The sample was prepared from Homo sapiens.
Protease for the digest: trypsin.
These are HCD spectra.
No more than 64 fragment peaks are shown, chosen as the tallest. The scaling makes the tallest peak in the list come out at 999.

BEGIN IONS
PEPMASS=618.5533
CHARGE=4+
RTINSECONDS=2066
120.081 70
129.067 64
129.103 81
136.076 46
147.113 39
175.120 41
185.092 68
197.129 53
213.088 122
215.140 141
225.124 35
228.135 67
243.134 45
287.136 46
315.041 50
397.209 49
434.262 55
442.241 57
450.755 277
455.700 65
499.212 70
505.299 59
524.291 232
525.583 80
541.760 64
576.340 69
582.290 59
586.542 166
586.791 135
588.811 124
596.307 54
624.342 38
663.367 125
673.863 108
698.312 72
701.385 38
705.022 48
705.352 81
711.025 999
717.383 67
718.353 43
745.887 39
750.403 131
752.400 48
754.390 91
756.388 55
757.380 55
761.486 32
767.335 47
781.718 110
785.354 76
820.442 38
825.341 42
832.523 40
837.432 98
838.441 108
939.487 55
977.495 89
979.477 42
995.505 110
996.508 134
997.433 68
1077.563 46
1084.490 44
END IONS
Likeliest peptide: GAPDPRVDDDSLGEFPVTNSRAR - 90%
Elemental formula: C103H163N33O38 | Precursor error: +0.2 ppm | Intensity explained: 44% | Bond coverage: 8 of 22 | Protein's organism: Homo sapiens
Interpreted peaks: 120.081 imm(F) | 129.067 b2 | 175.120 y1 | 442.241 y8-NH3++ | 450.755 y8++ | 524.291 y9++ | 586.542 y21++++ | 586.791 y21++++ iso1 | 588.811 y10++ | 673.863 y12++ | 698.312 int(PRVDDD) | 711.025 y19+++ | 717.383 y13++ | 781.718 y21+++
Likely co-fragmented peptide: ELATNLNVGTSSSAASSLK [z=3] - 147.113 y1 | 243.134 b2 | 434.262 y4 | 505.299 y5 | 576.340 y6 | 663.367 y7 | 750.403 y8 | 756.388 b7 | 837.432 y9 | 995.505 y11